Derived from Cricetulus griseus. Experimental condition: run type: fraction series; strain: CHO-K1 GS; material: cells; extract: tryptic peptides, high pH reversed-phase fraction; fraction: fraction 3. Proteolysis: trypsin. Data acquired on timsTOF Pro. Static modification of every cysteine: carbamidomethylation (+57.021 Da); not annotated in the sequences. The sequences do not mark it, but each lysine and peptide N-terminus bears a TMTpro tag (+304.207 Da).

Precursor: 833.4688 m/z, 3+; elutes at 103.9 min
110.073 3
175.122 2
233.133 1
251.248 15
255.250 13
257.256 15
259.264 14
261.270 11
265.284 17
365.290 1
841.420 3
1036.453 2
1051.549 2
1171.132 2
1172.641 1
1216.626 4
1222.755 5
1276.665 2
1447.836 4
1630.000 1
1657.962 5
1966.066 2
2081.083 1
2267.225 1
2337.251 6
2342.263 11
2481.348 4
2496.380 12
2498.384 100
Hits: {"IDQEKPQPIPYVYGSR": "probable, 90%"}
Modifications: only the fixed ones
Formula: C102[13C]14H182N24[15N]4O32
Theoretical neutral mass: 2497.3826 Da
Matched intensity: 47%
Cleavages seen: 6 of 15
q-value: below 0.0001
Precursor neutral mass: 2497.385 Da
Residues the ladder does not order: Q3-K5, P6-Q7, P8-I9, P10-S15
Identified fragments: 175.122 y1, 841.420 y7, 1051.549 y9, 1276.665 y11, 1447.836 b7, 1657.962 b9, 1966.066 y14, 2081.083 y15, 2498.384 p